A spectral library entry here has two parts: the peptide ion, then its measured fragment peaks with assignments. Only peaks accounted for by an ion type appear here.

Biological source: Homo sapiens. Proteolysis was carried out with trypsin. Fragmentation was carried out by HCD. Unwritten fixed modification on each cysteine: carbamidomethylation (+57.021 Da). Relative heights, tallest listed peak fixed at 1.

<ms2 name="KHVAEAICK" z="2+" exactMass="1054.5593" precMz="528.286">
<MZ>110.071 129.102 130.086 133.043 147.112 209.139 237.134 249.137 266.161 272.123 307.143 365.228 385.209 420.226 464.238 491.263 519.281 619.318 636.345 691.343 749.431 790.410 909.459 927.466</MZ>
<RelativeIntensity>0.258 0.324 0.079 0.102 0.133 0.100 0.149 0.048 0.241 0.033 0.535 0.136 0.036 0.083 1.000 0.077 0.118 0.035 0.128 0.477 0.184 0.713 0.040 0.236</RelativeIntensity>
<label>"imm H" "y1-H2O" "y1-NH3" "imm C(cam)" "y1" "internal HV-CO" "internal HV" "b2-NH3" "b2" "internal AEA" "y2" "b3" "internal AEAI" "y3" "y8++" "y4" "p-H2O++" "b6-NH3" "b6" "y6" "b7" "y7" "b8" "y8"</label>
</ms2>
P(correct): 99%

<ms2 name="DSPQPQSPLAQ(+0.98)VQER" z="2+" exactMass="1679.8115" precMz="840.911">
<MZ>175.118 198.123 226.118 282.107 295.140 313.149 410.166 428.176 432.221 451.228 505.765 531.287 618.319 618.813 627.326 660.328 731.368 739.888 941.504 1011.508 1028.533 1156.584 1253.644</MZ>
<RelativeIntensity>0.073 0.069 0.994 0.034 0.037 0.196 0.021 0.085 0.034 0.019 0.065 0.150 0.026 0.020 0.296 0.075 0.143 0.031 0.662 0.696 0.439 0.030 1.000</RelativeIntensity>
<label>"y1" "internal PQ-CO" "internal PQ" "b3-H2O" "internal SPQ-H2O" "internal SPQ" "b4-H2O" "b4" "y3" "internal PQPQ" "y9-H2O++" "y4" "y11-H2O++" "y11-NH3++" "y11++" "y5" "y6" "y13++" "y8" "y9-NH3" "y9" "y10" "y11"</label>
</ms2>
P(correct): 99%

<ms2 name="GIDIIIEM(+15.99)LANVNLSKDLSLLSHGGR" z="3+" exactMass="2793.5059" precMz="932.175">
<MZ>143.117 171.112 199.180 201.123 227.175 229.118 277.084 286.139 289.161 342.201 371.228 372.158 390.168 399.222 426.219 484.313 503.250 512.307 513.251 626.334 739.416 748.911 798.448 826.449 855.464 890.979 901.463 939.017 939.532 947.529 989.045 1021.051 1021.544 1053.567 1054.561 1076.569 1085.562 1110.106 1142.103 1142.608 1166.655 1167.153 1182.659 1198.656 1269.685 1382.771 1496.813 1709.927</MZ>
<RelativeIntensity>0.343 0.158 0.088 0.249 0.098 0.126 0.049 1.000 0.110 0.110 0.422 0.070 0.102 0.554 0.115 0.128 0.056 0.255 0.274 0.156 0.094 0.076 0.049 0.208 0.135 0.105 0.073 0.049 0.208 0.076 0.099 0.071 0.117 0.126 0.315 0.071 0.116 0.144 0.123 0.259 0.058 0.121 0.134 0.094 0.307 0.178 0.286 0.171</RelativeIntensity>
<label>"a2" "b2" "internal II-CO" "internal LS" "internal II" "internal ID" "internal EM(+15.99)" "b3" "y3" "internal IDI" "a4" "internal IEM(+15.99)-H2O" "internal IEM(+15.99)" "b4" "y4" "a5" "internal IIEM(+15.99)" "b5" "y5" "y6" "y7" "y14++" "y15++" "y8" "y16++" "y17++" "b8" "y18-NH3++" "y9" "y18++" "y19-CH4SO++" "y19++" "y19++ 13C" "y20-CH4SO++" "y10" "b20-NH3++" "y20++" "y21-CH4SO++" "y21++" "y21++ 13C" "y22-CH4SO++" "y22-CH4SO++ 13C" "y11" "y22++" "y12" "y13" "y14" "y16"</label>
</ms2>
P(correct): 99%